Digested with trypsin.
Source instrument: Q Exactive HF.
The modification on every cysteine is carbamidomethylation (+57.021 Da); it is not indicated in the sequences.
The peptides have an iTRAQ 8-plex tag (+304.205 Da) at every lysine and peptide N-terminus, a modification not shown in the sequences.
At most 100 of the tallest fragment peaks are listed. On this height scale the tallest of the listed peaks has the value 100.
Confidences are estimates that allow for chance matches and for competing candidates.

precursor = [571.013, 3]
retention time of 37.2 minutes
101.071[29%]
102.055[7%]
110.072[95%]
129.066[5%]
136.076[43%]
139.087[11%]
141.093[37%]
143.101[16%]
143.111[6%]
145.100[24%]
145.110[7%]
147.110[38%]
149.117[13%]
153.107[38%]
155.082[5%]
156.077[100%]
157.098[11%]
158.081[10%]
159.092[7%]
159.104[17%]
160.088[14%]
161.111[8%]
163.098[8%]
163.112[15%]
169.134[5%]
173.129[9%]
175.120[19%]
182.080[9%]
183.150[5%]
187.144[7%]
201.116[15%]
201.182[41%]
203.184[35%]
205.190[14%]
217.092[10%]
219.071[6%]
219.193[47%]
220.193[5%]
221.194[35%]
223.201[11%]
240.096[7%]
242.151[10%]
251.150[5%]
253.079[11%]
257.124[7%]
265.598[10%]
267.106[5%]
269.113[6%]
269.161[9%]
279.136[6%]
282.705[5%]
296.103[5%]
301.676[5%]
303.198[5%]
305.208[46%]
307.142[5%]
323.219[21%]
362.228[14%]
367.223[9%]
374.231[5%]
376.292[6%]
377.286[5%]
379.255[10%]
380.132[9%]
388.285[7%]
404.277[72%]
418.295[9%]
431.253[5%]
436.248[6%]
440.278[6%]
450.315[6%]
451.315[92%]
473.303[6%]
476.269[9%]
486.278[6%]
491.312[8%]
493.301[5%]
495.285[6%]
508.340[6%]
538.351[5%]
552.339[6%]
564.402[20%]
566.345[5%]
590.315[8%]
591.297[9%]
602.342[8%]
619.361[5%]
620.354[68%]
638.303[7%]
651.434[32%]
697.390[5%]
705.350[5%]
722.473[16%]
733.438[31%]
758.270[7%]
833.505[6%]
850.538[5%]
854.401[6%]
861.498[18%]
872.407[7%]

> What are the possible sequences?
VSELQQASLK
ID confidence: near certain

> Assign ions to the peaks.
451.32	y1
404.28	b1
620.35	b3
651.43	y3
733.44	b4
101.07	imm Q
564.40	y2
861.50	b5
722.47	y4
602.34	b3-18
491.31	b2
102.06	imm E
473.30	b2-18
376.29	a1
833.51	y5-17
850.54	y5
282.71	y2(2+)

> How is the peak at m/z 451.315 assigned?
m/z 451.315, ion y1, the last residue (K), charge 1+.